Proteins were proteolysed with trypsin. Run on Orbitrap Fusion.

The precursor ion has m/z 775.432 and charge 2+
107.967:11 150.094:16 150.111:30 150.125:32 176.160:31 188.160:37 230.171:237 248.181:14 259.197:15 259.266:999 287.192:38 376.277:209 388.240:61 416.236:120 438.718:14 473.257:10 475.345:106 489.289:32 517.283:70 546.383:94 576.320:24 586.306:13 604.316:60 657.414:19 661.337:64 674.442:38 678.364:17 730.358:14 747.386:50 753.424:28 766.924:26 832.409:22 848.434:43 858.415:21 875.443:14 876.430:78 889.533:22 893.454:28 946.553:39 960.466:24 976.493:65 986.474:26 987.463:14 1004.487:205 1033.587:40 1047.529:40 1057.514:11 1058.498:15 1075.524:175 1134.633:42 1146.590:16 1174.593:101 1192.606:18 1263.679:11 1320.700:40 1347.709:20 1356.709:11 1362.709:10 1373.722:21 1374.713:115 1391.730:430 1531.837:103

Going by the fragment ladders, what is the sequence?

The 2+ precursor at m/z 775.432 corresponds to a neutral mass of 1548.849 Da.

y ladder, starting at 19.018 for water plus a proton, read from the C-terminus:
y1 376.277: +357.259 = K(+229.16)
y2 475.345: +99.068 = V
y3 546.383: +71.038 = A
y4 674.442: +128.059 = Q
y6 889.533: +215.091 = maybe N + T, or Q + S; order not shown
y7 946.553: +57.020 = G
y8 1033.587: +87.034 = S
y9 1134.633: +101.046 = T
y10 1263.679: +129.046 = E
Last y ion to MH+: 286.18 = G with the terminal +229.16

b ladder as read from the N-terminus, with a proton (1.007) as the base:
b1 287.192: +286.185 = G with the terminal +229.16
b2 416.236: +129.044 = E
b3 517.283: +101.047 = T
b4 604.316: +87.033 = S
b5 661.337: +57.021 = G
b7 876.430: +215.093 = maybe N + T, or Q + S; order not shown
b8 1004.487: +128.057 = Q
b9 1075.524: +71.037 = A
b10 1174.593: +99.069 = V
Between the last b ion and the whole peptide (MH+ - H2O): 357.25 = K(+229.16)

Partial sequence: (tmt)-GETSG[gap 215.093]QAVK(tmt).

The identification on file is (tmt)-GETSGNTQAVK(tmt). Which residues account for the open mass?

- NT: calculated 215.091, observed 215.093
Whole peptide: calculated 1548.851 Da, measured 1548.849.

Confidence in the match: almost certain, 99%
Peak annotations: 230.171: whole tag, 376.277: y_1, 1004.487: b_8, 1075.524: b_9, 416.236: b_2, 475.345: y_2, 1174.593: b_10, 546.383: y_3, 876.430: b_7, 517.283: b_3, 976.493: a_8, 661.337: b_5, 604.316: b_4, 848.434: a_7, 1134.633: y_9, 1047.529: a_9, 1033.587: y_8, 946.553: y_7, 674.442: y_4, 287.192: b_1, 489.289: a_3, 986.474: b_8-H2O, 766.924: precursor-NH3^2, 576.320: a_4, 889.533: y_6, 858.415: b_7-H2O, 657.414: y_4-NH3, 259.197: a_1, 1058.498: b_9-NH3, 987.463: b_8-NH3, 586.306: b_4-H2O, 1263.679: y_10, 1057.514: b_9-H2O